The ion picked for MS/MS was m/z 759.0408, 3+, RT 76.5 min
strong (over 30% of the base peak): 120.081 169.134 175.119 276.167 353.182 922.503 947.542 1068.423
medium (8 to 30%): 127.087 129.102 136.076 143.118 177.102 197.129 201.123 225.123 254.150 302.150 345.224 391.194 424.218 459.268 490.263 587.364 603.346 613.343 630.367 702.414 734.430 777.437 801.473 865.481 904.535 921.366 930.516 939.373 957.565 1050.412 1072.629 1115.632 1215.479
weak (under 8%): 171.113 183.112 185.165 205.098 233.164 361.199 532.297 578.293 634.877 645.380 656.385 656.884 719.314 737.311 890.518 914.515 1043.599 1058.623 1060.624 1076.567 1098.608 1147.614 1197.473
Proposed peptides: {"EVQNHESDEFLGLFK(carb)NGLR": "90%"}
Mods: carbamylation on K15 | Elemental formula: C99H151N29O33 | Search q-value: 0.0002 | Order not shown by the fragments: E1-D8, G17-L18
Explained peaks: 175.119 y1, 345.224 y3, 459.268 y4, 630.367 y5, 777.437 y6, 890.518 y7, 947.542 y8, 1060.624 y9, 939.373 b8, 1068.423 b9, 1215.479 b10, 613.343 y5-NH3, 930.516 y8-NH3, 1043.599 y9-NH3, 719.314 b6-H2O, 921.366 b8-H2O, 1050.412 b9-H2O, 1197.473 b10-H2O, 201.123 a2, 120.081 immonium F

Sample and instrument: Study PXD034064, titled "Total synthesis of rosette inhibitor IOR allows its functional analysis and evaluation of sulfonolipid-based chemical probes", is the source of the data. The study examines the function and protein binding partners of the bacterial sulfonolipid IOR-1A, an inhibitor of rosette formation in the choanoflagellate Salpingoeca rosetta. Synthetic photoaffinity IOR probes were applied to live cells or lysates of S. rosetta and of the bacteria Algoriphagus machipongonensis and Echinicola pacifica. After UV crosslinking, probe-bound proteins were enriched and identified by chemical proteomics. Proteins were proteolysed with trypsin.